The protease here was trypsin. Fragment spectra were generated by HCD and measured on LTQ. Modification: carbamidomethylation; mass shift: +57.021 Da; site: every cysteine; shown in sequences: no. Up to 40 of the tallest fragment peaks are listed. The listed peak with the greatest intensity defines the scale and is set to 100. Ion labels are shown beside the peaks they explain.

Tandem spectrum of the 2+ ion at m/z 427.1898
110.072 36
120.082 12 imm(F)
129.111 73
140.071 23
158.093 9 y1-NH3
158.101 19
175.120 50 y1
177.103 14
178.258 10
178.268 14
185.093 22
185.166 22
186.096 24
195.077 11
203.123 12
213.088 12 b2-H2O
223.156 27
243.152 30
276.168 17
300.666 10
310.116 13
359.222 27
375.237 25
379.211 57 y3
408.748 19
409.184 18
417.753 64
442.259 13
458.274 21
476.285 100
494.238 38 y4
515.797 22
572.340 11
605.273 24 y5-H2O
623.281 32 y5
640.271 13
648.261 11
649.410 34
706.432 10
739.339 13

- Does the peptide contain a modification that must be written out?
  No reportable modification.

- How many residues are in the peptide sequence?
  7 residues long.

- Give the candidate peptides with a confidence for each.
  ETEDGFR [0.98]

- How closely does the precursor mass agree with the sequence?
  That is an error of +4.3 ppm, since the calculated m/z is 427.1880.